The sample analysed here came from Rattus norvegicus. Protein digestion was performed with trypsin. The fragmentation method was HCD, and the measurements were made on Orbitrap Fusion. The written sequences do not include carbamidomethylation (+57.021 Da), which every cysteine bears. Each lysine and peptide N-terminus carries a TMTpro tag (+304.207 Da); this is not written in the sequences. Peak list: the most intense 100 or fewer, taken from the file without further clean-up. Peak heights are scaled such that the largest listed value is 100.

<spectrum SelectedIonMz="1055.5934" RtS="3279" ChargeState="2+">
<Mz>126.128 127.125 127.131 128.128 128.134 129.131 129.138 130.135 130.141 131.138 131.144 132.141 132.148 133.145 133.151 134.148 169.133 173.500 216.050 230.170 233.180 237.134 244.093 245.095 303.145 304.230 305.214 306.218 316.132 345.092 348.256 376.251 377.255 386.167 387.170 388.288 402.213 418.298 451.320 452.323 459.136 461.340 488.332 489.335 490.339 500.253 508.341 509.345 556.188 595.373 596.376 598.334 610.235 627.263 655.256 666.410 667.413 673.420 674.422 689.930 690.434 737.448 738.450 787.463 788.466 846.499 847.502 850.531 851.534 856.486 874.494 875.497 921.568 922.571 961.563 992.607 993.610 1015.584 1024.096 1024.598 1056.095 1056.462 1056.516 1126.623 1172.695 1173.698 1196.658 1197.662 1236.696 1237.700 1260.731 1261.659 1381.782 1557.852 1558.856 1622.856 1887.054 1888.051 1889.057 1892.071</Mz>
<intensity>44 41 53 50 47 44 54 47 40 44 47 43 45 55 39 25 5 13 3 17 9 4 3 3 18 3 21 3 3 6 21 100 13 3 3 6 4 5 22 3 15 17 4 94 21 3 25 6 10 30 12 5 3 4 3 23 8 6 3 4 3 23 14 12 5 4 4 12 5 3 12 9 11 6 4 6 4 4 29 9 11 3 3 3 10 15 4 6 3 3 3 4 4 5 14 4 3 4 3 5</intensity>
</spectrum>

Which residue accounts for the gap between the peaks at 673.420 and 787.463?
The match is asparagine (N): gap 114.043, residue mass 114.043.

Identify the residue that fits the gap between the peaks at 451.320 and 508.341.
The peaks are 57.021 apart, matching glycine (G) with residue mass 57.021.

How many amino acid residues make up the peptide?
16 residues long.

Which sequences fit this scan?
ALPSNSPM(+15.99)AALAASGK (firm, 99%)

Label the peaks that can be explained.
451.320 y1, 508.341 y2, 595.373 y3, 666.410 y4, 737.448 y5, 850.531 y6, 921.568 y7, 992.607 y8, 1236.696 y10, 376.251 b1, 489.335 b2, 673.420 b4, 787.463 b5, 874.494 b6, 1172.695 y10-64, 1557.852 y14-64, 856.486 b6-18, 1196.658 b10-64, 348.256 a1, 461.340 a2, 846.499 a6, 245.095 internal PM(+15.99), 316.132 internal PM(+15.99)A, 386.167 internal PSNS, 387.170 internal PM(+15.99)AA, 500.253 internal PM(+15.99)AAL, 305.214 cleaved tag, 126.128 tag reporter, 127.125 tag reporter, 127.131 tag reporter, 128.128 tag reporter, 128.134 tag reporter, 129.131 tag reporter, 129.138 tag reporter, 130.135 tag reporter, 130.141 tag reporter, 131.138 tag reporter, 131.144 tag reporter, 132.141 tag reporter, 132.148 tag reporter, 133.145 tag reporter, 133.151 tag reporter, 134.148 tag reporter, 306.218 cleaved tag M+1, 377.255 b1 M+1, 452.323 y1 M+1, 490.339 b2 M+1, 509.345 y2 M+1, 596.376 y3 M+1, 667.413 y4 M+1, 674.422 b4 M+1, 738.450 y5 M+1, 788.466 b5 M+1, 847.502 a6 M+1, 851.534 y6 M+1, 875.497 b6 M+1, 922.571 y7 M+1, 993.610 y8 M+1, 1197.662 b10-64 M+1, 1237.700 y10 M+1

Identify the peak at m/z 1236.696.
m/z 1236.696 represents y10, namely the last 10 residues (PMAALAASGK), charge 1+.

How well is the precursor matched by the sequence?
-1.3 ppm, based on a calculated m/z of 1055.5947.